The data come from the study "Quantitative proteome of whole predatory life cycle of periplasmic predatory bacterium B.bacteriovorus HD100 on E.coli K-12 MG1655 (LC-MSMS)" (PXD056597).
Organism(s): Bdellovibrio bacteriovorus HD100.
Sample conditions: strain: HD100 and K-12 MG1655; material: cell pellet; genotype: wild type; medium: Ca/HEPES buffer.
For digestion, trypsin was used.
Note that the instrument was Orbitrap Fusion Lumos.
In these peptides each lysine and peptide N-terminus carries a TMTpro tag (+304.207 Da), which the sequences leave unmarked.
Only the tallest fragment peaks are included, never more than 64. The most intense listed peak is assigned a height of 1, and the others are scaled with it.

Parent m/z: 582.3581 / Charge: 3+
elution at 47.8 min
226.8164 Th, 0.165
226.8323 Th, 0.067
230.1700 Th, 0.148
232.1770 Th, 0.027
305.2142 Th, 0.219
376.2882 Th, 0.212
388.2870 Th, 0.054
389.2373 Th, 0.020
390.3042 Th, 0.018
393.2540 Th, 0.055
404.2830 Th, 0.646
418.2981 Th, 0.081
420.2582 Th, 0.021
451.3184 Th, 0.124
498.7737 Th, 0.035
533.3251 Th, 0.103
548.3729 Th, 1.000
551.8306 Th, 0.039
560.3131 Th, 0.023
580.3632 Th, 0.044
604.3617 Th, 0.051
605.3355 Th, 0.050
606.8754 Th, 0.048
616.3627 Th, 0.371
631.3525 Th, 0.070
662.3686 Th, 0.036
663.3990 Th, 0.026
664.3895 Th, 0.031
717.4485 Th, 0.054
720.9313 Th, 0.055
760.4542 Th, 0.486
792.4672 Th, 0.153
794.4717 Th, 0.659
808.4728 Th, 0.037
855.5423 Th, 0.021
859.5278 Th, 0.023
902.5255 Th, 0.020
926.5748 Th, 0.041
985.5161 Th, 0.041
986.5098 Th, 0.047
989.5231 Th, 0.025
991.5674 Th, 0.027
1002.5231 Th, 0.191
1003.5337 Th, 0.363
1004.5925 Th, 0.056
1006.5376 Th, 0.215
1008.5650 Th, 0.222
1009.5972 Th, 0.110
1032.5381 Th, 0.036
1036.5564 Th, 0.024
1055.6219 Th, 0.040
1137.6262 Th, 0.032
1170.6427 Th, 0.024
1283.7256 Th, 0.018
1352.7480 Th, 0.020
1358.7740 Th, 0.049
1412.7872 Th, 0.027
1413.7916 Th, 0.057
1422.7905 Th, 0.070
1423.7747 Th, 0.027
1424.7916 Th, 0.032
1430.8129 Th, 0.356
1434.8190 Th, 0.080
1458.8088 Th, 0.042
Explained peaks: y1 451.3184 | y2 580.3632 | y5^2+ 606.8754 | y6^2+ 664.3895 | b1 418.2981 | b2 533.3251 | b3 662.3686 | a1 390.3042 | whole tag 305.2142
Sequence: LDEAKEK (prob. 0.90)
Formula: C59[13C]21H136N12[15N]6O23
Precursor error: -1.6 ppm
Taxon: Bdellovibrio bacteriovorus
Stretches of unproven order: A4-K5
Likely also present: VEALANSR/2 at m/z 582.34, with y5 560.3131 | b3 604.3617 | y6 631.3525 | b4 717.4485 | b6 902.5255